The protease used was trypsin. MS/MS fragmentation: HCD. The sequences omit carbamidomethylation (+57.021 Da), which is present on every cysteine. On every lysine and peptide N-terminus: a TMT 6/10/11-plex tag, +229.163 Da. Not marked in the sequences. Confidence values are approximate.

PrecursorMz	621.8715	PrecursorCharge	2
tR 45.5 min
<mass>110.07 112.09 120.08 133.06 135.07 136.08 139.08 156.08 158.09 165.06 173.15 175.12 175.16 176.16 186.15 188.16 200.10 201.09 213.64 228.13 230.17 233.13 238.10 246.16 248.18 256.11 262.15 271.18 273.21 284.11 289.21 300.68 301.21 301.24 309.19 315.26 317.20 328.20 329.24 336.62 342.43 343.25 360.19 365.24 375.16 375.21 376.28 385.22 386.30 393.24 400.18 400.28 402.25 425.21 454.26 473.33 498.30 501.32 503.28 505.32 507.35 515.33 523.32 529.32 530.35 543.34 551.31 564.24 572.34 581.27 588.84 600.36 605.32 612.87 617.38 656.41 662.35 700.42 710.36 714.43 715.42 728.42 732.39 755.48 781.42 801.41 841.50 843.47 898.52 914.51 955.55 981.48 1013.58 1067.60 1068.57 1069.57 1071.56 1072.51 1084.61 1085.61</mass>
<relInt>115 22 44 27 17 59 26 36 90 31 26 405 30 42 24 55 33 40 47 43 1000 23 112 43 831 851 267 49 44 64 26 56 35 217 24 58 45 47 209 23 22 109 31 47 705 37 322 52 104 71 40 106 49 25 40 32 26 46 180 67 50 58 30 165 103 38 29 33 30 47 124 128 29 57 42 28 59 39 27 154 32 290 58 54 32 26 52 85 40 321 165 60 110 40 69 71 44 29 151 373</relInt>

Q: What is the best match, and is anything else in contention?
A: VAEAQLGGLR
Assignment confidence: 99%

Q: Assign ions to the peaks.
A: y1 +R at 175.12, y4 +GGL at 402.25, y5 +L at 515.33, y7 +AQ at 714.43, y8 +E at 843.47, y9 +A at 914.51, b1 +V at 329.24, b2 +A at 400.28, b3 +E at 529.32, b4 +A at 600.36, b5 +Q at 728.42, b6 +L at 841.50, b7 +G at 898.52, b8 +G at 955.55, y1-NH3 at 158.09, y2-NH3 at 271.18, y3-NH3 at 328.20, y4-NH3 at 385.22, y5-NH3 at 498.30, a1 at 301.24, a3 at 501.32, a5 at 700.42, precursor-H2O^2 at 612.87, internal LGG at 228.13, internal AEAQ at 400.18, Imm-R-NH3 at 112.09, cleaved tag at 230.17

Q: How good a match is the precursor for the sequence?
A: The error is -0.8 ppm, given a calculated m/z of 621.8720.

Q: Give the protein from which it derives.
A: Rootletin (Crocc, Q8CJ40, Mus musculus), residues 1429 to 1438.

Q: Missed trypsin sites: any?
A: Zero missed sites.

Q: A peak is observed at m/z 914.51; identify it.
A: Assignment for m/z 914.51: y9, i.e. the last 9 residues (AEAQLGGLR), charge 1+.